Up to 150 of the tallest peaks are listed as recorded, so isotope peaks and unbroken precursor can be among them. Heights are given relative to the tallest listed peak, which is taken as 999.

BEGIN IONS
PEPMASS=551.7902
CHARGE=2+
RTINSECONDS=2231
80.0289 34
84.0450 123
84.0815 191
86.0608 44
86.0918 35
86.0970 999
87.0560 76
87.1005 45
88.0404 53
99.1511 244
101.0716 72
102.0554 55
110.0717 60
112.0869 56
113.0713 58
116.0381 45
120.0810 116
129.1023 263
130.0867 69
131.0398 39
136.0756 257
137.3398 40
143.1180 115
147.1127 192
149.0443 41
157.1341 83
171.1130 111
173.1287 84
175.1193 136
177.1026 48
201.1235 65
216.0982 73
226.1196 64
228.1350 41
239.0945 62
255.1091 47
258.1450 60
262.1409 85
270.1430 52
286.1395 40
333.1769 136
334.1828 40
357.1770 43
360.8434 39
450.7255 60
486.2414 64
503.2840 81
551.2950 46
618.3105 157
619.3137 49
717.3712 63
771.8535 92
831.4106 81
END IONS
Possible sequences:
1) LGTNVDAVADK | 0.99
Explained intensity: 57%
Cleavages seen: 8 of 10
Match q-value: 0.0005
Precursor neutral mass: 1101.566 Da
Fragment matches: 86.0970 [imm. L/I]; 129.1023 [y1-H2O]; 147.1127 [y1]; 84.0815 [imm. K-NH3]; 618.3105 [y6]; 333.1769 [y3]; 143.1180 [a2]; 171.1130 [b2]; 262.1409 [y2]; 503.2840 [y5]; 831.4106 [y8]; 87.0560 [imm. N]; 216.0982 [internal TN]; 130.0867 [y1-NH3]; 486.2414 [y10-H2O^2+]; 717.3712 [y7]; 88.0404 [imm. D]; 619.3137 [y6 iso1]; 87.1005 [imm. L/I iso1]; 357.1770 [internal DAVA]; 334.1828 [y3 iso1]; 286.1395 [internal VDA]

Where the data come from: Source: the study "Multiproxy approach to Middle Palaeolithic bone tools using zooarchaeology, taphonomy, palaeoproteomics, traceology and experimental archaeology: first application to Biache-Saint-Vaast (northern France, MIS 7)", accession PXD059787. enzyme=trypsin. MS/MS fragmentation: HCD.